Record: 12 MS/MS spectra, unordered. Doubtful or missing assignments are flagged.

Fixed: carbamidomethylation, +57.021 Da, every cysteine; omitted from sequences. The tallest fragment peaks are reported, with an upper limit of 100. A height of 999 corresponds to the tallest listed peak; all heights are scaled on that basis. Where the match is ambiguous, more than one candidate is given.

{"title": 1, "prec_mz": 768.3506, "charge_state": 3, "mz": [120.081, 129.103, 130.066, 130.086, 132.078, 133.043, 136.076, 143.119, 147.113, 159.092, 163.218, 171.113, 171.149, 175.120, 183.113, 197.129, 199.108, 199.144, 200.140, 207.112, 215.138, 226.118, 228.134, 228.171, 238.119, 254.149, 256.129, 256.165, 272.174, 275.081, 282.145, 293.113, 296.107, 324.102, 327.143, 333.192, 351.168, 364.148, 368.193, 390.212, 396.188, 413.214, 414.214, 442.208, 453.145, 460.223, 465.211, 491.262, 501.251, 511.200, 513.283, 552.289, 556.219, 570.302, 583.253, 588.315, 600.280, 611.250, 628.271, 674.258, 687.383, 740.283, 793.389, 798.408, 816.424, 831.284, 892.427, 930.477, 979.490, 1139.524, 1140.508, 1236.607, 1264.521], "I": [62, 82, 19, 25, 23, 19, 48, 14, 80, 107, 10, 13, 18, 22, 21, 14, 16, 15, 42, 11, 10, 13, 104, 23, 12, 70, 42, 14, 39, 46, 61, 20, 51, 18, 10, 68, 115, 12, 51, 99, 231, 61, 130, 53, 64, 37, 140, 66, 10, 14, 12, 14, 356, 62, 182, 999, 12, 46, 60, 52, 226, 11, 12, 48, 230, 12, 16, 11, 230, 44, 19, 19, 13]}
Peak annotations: nothing assigned
Proposed peptides: no peptide assigned

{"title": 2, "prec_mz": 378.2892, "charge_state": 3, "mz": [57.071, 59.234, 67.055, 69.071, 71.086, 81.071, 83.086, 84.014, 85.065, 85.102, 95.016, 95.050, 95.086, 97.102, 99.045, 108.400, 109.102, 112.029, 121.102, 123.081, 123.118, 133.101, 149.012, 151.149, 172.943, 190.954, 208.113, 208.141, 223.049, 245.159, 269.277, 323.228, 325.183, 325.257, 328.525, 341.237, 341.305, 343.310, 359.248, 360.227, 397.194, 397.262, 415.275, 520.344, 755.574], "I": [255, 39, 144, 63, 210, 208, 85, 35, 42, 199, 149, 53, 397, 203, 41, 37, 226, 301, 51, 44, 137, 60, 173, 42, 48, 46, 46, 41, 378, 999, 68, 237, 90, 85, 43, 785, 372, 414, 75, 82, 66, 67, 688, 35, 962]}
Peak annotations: nothing assigned
Proposed peptides: none found

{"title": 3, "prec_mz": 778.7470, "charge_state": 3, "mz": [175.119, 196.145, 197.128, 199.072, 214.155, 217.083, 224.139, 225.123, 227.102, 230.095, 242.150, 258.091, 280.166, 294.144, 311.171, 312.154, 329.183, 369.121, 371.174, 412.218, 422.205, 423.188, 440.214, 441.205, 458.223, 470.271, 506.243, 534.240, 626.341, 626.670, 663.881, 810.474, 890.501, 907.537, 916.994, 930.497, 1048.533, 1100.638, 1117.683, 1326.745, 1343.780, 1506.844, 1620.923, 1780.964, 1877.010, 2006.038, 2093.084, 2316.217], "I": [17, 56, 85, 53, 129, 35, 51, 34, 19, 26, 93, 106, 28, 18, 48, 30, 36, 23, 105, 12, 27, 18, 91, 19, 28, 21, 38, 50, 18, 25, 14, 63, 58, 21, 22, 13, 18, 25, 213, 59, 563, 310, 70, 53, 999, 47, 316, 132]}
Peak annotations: 175.119: y1, 1877.010: y16, 2006.038: y17, 329.183: b3, 458.223: b4, 930.497: y16-17^2, 311.171: b3-18, 312.154: b3-17, 440.214: b4-18
Proposed peptides:
  QTVEVETNIVSVERVLEYAR	about even, 60%

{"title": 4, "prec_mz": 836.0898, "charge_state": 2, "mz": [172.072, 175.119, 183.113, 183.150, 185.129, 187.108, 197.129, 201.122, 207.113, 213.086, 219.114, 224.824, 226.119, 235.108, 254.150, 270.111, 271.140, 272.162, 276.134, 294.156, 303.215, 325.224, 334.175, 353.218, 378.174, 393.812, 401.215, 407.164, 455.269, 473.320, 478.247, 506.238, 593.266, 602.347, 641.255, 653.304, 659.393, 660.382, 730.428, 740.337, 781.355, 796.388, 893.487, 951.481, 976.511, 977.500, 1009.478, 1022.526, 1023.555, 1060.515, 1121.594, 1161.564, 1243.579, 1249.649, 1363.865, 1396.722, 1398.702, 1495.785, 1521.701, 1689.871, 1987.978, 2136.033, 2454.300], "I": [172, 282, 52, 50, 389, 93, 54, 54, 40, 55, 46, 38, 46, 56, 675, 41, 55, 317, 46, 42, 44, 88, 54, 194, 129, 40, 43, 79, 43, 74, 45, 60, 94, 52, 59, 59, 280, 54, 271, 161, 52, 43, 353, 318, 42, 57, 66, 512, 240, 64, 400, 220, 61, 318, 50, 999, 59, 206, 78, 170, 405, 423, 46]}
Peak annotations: nothing assigned
Proposed peptides: no confident match

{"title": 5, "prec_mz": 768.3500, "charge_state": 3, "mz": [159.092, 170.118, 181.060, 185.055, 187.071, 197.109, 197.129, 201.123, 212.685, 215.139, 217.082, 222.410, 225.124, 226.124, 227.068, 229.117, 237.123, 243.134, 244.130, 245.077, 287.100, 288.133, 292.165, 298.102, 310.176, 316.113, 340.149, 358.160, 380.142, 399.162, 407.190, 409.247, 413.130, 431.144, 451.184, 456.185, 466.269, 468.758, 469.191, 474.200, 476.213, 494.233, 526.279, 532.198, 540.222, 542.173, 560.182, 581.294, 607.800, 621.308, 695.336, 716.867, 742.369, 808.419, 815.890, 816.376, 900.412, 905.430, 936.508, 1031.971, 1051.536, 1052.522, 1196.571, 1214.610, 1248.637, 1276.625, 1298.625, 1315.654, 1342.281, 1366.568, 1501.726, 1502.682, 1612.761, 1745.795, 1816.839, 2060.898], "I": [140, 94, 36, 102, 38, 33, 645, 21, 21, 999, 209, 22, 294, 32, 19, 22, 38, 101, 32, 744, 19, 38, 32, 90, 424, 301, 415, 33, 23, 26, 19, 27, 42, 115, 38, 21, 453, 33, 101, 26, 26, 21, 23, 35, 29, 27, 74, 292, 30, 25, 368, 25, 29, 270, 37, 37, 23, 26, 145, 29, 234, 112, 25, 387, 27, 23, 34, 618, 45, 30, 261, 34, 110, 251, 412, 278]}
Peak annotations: nothing assigned
Proposed peptides: not identified

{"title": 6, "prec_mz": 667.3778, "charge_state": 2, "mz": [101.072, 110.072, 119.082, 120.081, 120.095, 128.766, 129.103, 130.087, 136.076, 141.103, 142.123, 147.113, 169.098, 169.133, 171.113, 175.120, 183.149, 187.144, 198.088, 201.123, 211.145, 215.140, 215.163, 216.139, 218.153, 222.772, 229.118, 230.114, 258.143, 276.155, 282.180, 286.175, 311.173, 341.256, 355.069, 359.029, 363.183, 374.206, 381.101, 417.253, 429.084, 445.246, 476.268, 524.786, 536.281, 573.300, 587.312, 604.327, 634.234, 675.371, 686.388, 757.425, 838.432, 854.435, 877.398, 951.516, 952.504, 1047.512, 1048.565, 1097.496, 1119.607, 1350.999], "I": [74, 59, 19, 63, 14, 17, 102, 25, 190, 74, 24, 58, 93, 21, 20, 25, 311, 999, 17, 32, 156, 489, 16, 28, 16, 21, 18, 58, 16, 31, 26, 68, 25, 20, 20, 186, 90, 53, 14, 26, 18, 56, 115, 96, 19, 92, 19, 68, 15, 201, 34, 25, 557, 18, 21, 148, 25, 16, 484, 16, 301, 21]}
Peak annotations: nothing assigned
Proposed peptides: no peptide assigned

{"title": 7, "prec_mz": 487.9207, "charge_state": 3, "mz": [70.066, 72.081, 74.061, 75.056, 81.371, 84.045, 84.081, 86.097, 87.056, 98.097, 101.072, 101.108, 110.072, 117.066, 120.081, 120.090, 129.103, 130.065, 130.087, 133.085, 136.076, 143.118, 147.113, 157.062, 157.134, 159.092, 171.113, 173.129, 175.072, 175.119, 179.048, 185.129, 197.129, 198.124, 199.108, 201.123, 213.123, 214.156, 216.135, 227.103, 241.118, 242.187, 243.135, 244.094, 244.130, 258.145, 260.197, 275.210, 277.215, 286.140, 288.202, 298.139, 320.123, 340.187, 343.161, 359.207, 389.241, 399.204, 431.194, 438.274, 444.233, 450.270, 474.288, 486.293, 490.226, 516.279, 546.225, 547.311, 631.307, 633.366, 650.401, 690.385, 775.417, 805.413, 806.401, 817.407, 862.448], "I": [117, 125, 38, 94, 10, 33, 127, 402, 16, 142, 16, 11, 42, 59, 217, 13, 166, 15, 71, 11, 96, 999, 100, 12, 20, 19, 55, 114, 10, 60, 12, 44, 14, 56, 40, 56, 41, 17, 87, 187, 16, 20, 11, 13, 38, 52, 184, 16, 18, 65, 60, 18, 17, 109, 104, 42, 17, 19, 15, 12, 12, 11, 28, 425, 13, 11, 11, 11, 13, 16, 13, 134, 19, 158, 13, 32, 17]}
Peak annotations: nothing assigned
Proposed peptides: none found

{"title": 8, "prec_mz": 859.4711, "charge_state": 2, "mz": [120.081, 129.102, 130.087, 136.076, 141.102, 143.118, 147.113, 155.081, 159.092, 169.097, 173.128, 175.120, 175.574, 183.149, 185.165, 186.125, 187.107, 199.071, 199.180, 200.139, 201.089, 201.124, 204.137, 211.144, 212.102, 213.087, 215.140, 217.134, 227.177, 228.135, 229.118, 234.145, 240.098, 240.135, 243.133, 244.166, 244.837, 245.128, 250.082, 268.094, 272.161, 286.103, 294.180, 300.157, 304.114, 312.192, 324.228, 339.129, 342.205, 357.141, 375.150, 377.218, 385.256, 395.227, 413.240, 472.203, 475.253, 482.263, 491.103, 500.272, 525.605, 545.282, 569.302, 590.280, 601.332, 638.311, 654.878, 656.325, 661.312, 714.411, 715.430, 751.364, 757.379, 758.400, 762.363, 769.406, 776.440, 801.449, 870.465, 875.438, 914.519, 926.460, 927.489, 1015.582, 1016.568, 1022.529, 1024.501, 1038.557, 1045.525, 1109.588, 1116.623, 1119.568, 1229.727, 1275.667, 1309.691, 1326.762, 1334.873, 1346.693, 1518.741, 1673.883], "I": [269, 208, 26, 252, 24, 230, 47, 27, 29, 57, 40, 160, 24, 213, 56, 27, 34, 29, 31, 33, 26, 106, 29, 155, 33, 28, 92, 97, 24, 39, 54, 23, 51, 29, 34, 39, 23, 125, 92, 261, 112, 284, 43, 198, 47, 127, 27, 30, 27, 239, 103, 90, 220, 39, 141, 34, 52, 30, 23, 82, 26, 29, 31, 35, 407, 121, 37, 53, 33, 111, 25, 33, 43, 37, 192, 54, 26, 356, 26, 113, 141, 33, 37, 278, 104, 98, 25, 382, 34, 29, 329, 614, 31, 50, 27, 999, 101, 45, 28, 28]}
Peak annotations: nothing assigned
Proposed peptides: none found

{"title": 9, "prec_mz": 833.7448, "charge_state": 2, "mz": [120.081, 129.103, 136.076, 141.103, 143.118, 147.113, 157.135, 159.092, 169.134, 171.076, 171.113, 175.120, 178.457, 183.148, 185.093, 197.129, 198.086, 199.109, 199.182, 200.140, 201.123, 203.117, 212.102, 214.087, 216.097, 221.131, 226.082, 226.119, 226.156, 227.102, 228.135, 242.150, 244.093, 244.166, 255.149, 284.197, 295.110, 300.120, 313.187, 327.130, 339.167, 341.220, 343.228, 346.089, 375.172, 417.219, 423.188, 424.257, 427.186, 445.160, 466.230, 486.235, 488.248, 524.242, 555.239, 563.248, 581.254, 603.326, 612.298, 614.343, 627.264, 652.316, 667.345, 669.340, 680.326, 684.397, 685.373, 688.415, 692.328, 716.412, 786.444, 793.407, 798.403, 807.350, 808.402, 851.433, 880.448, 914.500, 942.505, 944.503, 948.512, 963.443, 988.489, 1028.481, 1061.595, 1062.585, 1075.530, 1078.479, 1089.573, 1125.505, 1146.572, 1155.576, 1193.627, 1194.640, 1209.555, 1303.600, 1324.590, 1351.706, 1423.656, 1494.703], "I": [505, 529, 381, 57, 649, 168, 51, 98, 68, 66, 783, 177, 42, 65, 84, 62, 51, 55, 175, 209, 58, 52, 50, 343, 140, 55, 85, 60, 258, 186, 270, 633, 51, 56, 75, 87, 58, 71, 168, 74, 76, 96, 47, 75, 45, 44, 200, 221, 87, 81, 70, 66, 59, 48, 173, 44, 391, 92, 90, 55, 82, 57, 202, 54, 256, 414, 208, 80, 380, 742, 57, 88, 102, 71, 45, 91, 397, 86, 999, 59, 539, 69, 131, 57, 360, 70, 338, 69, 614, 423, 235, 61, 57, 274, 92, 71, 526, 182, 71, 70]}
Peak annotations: nothing assigned
Proposed peptides: no confident match

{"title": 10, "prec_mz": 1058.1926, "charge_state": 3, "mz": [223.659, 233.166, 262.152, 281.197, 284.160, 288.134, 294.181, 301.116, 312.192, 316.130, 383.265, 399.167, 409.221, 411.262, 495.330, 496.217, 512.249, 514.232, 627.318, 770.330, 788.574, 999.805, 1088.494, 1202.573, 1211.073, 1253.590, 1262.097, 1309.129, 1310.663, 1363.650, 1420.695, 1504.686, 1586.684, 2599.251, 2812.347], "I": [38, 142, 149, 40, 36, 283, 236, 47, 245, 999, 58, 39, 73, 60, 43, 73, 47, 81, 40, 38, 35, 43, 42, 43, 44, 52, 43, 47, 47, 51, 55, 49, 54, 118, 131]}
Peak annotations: nothing assigned
Proposed peptides: no confident match

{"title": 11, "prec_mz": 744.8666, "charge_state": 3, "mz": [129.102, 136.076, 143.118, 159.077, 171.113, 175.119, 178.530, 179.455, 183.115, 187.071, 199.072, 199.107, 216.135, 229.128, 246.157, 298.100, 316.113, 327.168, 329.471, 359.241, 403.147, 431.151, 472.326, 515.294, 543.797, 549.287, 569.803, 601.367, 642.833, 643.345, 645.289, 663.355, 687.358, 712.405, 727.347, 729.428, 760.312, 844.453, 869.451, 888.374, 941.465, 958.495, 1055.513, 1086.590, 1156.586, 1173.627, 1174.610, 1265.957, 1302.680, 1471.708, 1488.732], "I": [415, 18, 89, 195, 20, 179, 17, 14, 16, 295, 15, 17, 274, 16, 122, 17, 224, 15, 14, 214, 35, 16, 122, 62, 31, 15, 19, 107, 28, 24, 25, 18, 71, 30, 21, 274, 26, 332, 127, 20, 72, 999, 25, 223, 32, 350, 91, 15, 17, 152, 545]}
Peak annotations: nothing assigned
Proposed peptides: unknown

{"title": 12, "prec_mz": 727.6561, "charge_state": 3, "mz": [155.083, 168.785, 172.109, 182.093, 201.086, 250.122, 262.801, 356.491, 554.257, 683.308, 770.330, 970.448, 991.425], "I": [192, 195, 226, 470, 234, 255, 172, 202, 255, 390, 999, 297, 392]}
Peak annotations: 683.308: y12^2, 991.425: y18^2, 182.093: b2-18, 554.257: b6-18, 172.109: a2, 201.086: int(AE)
Proposed peptides:
  QAAEATDEAM(ox)M(ox)LDSGARPER	about even, 55%

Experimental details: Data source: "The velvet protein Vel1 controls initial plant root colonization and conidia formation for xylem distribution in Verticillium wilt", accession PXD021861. Species sampled: Verticillium dahliae JR2. The proteins had been digested by trypsin. Instrument: Q Exactive HF. Note that fragments of known charge are reported as if singly charged.